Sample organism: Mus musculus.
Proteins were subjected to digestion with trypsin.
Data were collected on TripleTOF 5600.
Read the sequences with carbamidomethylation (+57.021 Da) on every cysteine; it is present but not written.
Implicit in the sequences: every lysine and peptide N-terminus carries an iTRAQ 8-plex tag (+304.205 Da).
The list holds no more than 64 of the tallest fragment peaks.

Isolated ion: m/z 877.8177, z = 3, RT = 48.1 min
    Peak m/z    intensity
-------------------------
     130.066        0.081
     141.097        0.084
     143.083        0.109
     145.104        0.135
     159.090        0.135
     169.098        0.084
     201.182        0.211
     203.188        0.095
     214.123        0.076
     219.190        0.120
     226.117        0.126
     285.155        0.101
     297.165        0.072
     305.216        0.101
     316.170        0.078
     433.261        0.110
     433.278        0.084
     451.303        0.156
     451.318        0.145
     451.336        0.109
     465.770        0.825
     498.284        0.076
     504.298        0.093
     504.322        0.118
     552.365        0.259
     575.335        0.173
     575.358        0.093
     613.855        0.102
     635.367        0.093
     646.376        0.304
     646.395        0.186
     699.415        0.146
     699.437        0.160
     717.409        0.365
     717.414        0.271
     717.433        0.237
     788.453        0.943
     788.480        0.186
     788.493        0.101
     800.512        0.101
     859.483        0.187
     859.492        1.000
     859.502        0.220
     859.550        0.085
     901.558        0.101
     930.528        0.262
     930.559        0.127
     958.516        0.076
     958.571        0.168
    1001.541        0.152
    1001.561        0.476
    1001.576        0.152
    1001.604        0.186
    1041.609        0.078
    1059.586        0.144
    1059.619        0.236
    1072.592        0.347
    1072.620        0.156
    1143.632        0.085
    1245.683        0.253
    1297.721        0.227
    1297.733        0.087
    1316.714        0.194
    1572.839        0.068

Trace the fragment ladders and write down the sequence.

In neutral form, the 3+ precursor at m/z 877.8177 has a mass of 2630.431 Da.

y ladder, read from the C-terminal end, beginning with water plus a proton (19.018):
y1 451.318: +432.300 = K(+304.21)
y2 552.365: +101.047 = T
y3 699.437: +147.072 = F
y? 1059.586: +360.149 = a gap, left open
y? 1245.683: +186.097 = W
y? 1316.714: +71.031 = A
The whole peptide (MH+) lies 1314.72 above the last y ion, matching a gap, left open

b ladder (N-terminus first), start = proton (1.007):
b1 433.278: +432.271 = Q with the terminal +304.21
b3 575.335: +142.057 = a mass that would fit A + A
b4 646.376: +71.041 = A
b5 717.414: +71.038 = A
b6 788.453: +71.039 = A
b7 859.492: +71.039 = A
b8 930.528: +71.036 = A
b9 1001.561: +71.033 = A
b10 1072.592: +71.031 = A
b11 1143.632: +71.040 = A
b? 1572.839: +429.207 = a gap, left open

From b 1143.632, y 1316.714 and the neutral mass: 172.10 = possibly A + T (order not shown)

From these steps alone: Q{142.057}AAAAAAAA{172.10}AW{360.149}FTK.

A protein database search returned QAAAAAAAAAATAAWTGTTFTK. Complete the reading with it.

The gap of 142.057 is AA, calculated 142.074.
The gap of 172.10 is TA, calculated 172.085.
The gap of 360.149 is TGTT, calculated 360.164.
Calculated mass 2630.428 Da; observed 2630.431 Da.

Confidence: confident
Fragment assignments:
451.318 y1 +K
552.365 y2 +T
699.437 y3 +F
1059.586 y7
1245.683 y8 +W
1316.714 y9 +A
433.278 b1 +Q
575.335 b3 +AA
646.376 b4 +A
717.414 b5 +A
788.453 b6 +A
859.492 b7 +A
930.528 b8 +A
1001.561 b9 +A
1072.592 b10 +A
1143.632 b11 +A
1572.839 b15
1041.609 y7-H2O
699.415 b5-H2O
1297.721 b13-H2O
285.155 internal-AAAA
159.090 imm W